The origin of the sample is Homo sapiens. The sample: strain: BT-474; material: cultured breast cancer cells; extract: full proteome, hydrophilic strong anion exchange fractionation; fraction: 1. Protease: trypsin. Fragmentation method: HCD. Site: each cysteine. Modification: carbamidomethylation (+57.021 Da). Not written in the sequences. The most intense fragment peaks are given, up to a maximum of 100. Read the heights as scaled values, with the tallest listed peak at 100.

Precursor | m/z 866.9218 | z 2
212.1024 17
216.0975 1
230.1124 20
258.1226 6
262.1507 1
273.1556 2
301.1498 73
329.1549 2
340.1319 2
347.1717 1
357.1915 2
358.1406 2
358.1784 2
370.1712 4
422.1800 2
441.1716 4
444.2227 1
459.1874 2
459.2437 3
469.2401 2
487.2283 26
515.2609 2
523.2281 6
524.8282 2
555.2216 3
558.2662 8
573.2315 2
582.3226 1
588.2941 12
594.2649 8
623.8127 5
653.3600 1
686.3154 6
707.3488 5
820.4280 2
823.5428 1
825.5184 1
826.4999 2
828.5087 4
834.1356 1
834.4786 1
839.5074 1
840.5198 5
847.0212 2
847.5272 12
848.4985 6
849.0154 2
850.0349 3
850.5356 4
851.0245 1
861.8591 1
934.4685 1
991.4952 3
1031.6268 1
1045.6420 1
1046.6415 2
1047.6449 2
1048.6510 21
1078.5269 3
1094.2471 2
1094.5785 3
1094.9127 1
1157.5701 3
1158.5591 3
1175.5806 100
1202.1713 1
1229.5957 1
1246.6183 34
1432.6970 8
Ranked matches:
* (+43.01)-SVAWAPSGNLLATCSR (confidence 0.99)
Modified residues: carbamylation on the N-terminus; Formula: C73H117N23O24S; Theoretical neutral mass: 1731.8363 Da; Share of listed intensity explained: 75%; Cleavages seen: 13 of 15; From protein: Probable cytosolic iron-sulfur protein assembly protein CIAO1 (CIAO1, O76071); Location: 110-125; Order not fixed by the main ion series: S1-V2, S15-R16
Marked peaks:
212.10	b2-H2O
230.11	b2
258.12	int. AW
262.15	y2
273.16	a3
301.15	b3
357.19	int. VAW
422.18	y3
469.24	int. PSGNL
487.23	b4
523.23	y4
558.27	b5
582.32	int. PSGNLL
588.29	y11^2
594.26	y5
623.81	y12^2
707.35	y6
820.43	y7
934.47	y8
991.50	y9
1078.53	y10
1157.57	y11-H2O
1158.56	y11-NH3
1175.58	y11
1229.60	y12-NH3
1246.62	y12
1432.70	y13